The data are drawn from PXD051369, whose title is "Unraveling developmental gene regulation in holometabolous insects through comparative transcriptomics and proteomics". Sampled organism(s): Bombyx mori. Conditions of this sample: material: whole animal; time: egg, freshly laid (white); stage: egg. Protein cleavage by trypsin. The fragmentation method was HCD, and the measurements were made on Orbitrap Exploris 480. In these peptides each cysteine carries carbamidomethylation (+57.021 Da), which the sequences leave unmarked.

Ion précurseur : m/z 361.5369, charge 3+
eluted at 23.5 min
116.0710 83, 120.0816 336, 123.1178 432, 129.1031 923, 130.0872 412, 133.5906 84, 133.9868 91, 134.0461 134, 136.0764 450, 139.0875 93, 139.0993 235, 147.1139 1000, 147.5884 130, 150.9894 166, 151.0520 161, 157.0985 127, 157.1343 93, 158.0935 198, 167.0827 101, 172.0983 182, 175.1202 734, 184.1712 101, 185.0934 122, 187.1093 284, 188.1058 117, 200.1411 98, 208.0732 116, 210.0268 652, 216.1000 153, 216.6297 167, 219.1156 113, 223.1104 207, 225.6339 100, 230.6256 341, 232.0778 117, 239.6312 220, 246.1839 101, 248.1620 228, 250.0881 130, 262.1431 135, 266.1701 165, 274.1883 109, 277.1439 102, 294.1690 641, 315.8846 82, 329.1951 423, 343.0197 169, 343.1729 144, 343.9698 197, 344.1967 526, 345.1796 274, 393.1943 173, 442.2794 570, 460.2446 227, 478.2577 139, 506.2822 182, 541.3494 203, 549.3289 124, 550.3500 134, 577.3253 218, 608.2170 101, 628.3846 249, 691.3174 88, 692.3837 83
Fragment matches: 175.1202 -> y1 | 294.1690 -> b2 | 442.2794 -> y4-CH4SO | 329.1951 -> y3-CH4SO | 230.6256 -> b4-H2O++ | 187.1093 -> b3-H2O++ | 628.3846 -> y6-CH4SO | 460.2446 -> b4-H2O | 239.6312 -> b4++ | 577.3253 -> b5 | 541.3494 -> y5-CH4SO | 158.0935 -> y1-NH3 | 506.2822 -> y4 | 393.1943 -> y3 | 478.2577 -> b4 | 147.5884 -> b2++ | 549.3289 -> a5 | 277.1439 -> b2-NH3 | 692.3837 -> y6
Proposed sequence: RHPSVLAM(+15.99)R
Conf.: confident
Modified residues: oxidation on M8 | Molecular formula: C45H79N17O12S | Monoisotopic mass: 1081.5815 Da | Precursor error: +6.8 ppm | Explained intensity: 35% | Bond coverage: 6 of 8 | Protein's organism: Bombyx mori | Stretches of unproven order: R1-H2, A7-M8